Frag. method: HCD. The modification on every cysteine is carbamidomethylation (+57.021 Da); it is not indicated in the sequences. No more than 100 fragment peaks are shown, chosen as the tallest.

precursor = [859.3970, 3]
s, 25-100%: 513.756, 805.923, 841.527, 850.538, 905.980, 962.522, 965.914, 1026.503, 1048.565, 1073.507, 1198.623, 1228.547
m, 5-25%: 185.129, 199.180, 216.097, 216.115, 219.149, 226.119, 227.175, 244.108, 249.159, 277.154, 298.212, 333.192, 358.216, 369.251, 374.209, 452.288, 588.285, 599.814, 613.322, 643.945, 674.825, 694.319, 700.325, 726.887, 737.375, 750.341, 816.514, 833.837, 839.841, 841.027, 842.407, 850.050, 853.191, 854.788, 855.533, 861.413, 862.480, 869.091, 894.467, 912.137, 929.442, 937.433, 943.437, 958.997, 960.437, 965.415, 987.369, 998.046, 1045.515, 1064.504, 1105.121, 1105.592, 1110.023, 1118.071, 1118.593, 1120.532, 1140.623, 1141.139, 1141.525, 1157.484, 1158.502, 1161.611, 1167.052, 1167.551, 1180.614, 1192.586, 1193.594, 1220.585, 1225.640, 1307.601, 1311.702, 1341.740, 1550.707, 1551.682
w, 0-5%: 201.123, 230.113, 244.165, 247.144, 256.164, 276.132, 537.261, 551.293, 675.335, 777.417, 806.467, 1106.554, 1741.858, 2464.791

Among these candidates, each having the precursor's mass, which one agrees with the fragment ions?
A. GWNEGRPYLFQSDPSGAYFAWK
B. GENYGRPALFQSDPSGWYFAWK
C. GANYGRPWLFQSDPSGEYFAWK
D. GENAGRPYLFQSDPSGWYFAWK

GWNEGRPYLFQSDPSGAYFAWK, option A. Matched b and y ions by option: 19 for A, 3 for B, 3 for C and 3 for D.

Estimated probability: 90%
Peak labels:
y2	333.19
y4	551.29
y7	842.41
y8	929.44
y9	1026.50
y9^2	513.76
y10	1141.53
y11	1228.55
y18^2	1045.52
y19^2	1110.02
y20^2	1167.05
b2	244.11
b6	700.33
b8	960.44
b9	1073.51
b9^2	537.26
b10	1220.59
b11^2	674.83
b13	1550.71
a2	216.12
a10	1192.59
internal SGA	216.10
internal PYL	374.21
y20^2 M+1	1167.55
a10 M+1	1193.59